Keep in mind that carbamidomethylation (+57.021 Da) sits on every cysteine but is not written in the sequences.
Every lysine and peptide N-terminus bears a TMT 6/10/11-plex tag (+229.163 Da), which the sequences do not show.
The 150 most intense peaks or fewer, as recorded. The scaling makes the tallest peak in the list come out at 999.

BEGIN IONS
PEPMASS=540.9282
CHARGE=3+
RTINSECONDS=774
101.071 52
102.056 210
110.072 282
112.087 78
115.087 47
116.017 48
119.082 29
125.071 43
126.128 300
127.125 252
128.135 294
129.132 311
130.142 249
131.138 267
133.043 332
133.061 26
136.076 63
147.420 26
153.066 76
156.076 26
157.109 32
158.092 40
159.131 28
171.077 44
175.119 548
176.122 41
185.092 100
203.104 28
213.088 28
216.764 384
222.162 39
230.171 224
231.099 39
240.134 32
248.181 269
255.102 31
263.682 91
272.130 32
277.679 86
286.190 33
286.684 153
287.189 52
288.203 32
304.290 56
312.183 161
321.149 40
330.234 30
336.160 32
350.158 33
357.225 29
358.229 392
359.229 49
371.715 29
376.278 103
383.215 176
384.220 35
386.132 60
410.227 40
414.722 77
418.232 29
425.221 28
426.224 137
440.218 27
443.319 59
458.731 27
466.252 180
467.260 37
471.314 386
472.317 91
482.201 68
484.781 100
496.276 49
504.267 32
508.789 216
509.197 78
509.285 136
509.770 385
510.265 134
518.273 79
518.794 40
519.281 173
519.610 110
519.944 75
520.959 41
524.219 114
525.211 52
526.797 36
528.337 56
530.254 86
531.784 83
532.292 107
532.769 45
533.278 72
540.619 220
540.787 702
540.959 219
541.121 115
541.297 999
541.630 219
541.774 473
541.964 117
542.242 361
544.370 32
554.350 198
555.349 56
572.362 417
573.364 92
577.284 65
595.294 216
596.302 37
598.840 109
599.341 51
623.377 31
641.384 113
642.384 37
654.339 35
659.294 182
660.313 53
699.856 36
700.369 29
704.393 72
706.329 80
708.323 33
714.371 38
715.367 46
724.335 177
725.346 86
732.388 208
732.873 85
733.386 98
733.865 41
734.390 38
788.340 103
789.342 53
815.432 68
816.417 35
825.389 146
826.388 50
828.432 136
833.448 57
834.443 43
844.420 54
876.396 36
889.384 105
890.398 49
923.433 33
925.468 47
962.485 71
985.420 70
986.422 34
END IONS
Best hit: QLTCTEEM(+15.99)AHR (very strong, 99%)
Mods: oxidation on M8
Elemental formula: C62[13C]4H110N19[15N]O23S2
Explained intensity: 44%
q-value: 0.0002
Protein match: Na(+)/H(+) exchange regulatory cofactor NHE-RF2 (Nherf2, Q920G2)
Residues: 100-110
Residues the ladder does not order: A9-H10
Marked peaks: 101.071 immonium Q, 102.056 immonium E, 110.072 immonium H, 112.087 immonium R-NH3, 126.128 tag reporter, 127.125 tag reporter, 128.135 tag reporter, 129.132 tag reporter, 130.142 tag reporter, 131.138 tag reporter, 133.043 immonium C(cam), 157.109 y1-H2O, 158.092 y1-NH3, 175.119 y1, 176.122 y1 iso1, 230.171 intact tag, 321.149 y5-H2O²⁺, 330.234 a1, 358.229 b1, 383.215 y3, 384.220 y3 iso1, 443.319 a2, 466.252 y4-CH4SO, 467.260 y4-CH4SO iso1, 471.314 b2, 472.317 b2 iso1, 525.211 y8²⁺, 530.254 y4, 544.370 a3, 554.350 b3-H2O, 555.349 b3-H2O iso1, 572.362 b3, 573.364 b3 iso1, 595.294 y5-CH4SO, 596.302 y5-CH4SO iso1, 659.294 y5, 704.393 a4, 715.367 b4-NH3, 724.335 y6-CH4SO, 732.388 b4, 733.386 b4 iso1, 734.390 b4 iso2, 788.340 y6, 789.342 y6 iso1, 815.432 b5-H2O, 816.417 b5-NH3, 825.389 y7-CH4SO, 826.388 y7-CH4SO iso1, 833.448 b5, 889.384 y7, 962.485 b6, 985.420 y8-CH4SO, 986.422 y8-CH4SO iso1

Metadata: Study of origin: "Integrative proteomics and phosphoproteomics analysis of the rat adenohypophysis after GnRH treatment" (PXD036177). In terms of species, the sample is from Rattus norvegicus. Experimental condition: material: adenohypophysis; multiplexed conditions: negative control and GnRH (gonadorelin) treated. Digestion of the proteins employed trypsin. MS/MS on Q Exactive HF, fragmentation by HCD.